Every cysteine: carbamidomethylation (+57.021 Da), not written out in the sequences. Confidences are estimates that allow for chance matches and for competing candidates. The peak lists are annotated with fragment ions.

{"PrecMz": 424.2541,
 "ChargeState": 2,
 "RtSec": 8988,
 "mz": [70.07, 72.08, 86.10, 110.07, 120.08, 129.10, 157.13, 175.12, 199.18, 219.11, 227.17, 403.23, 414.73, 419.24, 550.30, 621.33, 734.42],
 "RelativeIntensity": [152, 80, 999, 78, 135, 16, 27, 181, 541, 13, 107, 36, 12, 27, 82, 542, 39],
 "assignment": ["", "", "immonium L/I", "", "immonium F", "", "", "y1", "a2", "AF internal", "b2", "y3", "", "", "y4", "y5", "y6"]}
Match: LIAFLDR - almost certain
Modifications: none; Formula: C40H66N10O10; Error: -3.2 ppm; Matched intensity: 87%; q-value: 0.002; From protein: ATP/GTP-binding protein of the AAA+ family (PP_1876, Q88LQ3); Position in protein: 5-11; Stretches of unproven order: L5-D6

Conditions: The biological material was derived from Pseudomonas putida KT2440. The digesting enzyme was trypsin. What were the spectra measured on? LTQ Orbitrap XL.